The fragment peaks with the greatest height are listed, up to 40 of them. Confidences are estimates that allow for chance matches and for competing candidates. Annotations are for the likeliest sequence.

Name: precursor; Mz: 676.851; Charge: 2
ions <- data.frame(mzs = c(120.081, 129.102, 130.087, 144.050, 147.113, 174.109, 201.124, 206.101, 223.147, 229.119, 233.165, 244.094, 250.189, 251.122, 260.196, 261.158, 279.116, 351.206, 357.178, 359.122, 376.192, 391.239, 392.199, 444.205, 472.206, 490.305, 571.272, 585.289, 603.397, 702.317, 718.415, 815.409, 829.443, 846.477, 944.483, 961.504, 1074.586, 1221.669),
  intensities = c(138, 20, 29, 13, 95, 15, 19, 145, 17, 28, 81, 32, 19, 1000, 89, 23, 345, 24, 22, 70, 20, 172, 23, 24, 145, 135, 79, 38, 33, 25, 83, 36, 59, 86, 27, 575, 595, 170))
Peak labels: y1+ 147.11, y2+ 260.20, y3+ 391.24, y4+ 490.31, y5+ 603.40, y6+ 718.42, y7+ 846.48, y8+ 961.50, y9+ 1074.59, y10+ 1221.67, b2+ 279.12, b3+ 392.20, y1-H2O+ 129.10, y1-NH3+ 130.09, y7-NH3+ 829.44, y8-NH3+ 944.48, a2+ 251.12, int(LD-CO) 201.12, int(LD) 229.12, int(FL-CO) 233.17, int(DQ) 244.09, int(FL) 261.16, int(LDQ) 357.18, int(DQD) 359.12, int(LDQD) 472.21, immonium F 120.08
Best hit: MFLDQDIVMLK (firm)
Modified residues: none | Molecular formula: C61H101N13O17S2 | Monoisotopic mass: 1351.6880 Da | Backbone bonds with an ion: 10 of 10 | Measured neutral mass: 1351.687 Da | Order not shown by the fragments: none

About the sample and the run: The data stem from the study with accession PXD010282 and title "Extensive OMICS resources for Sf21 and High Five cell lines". Species in the dataset: Spodoptera frugiperda and Trichoplusia ni. Experimental condition: strain: High Five; material: cells; extract: tryptic peptides, high pH reversed-phase prefractionated; method: MaxQuant Andromeda peak list, HCD FTMS. The protease used was trypsin. Peaks come from MaxQuant's processed lists, in which most multiply charged fragments are given as 1+.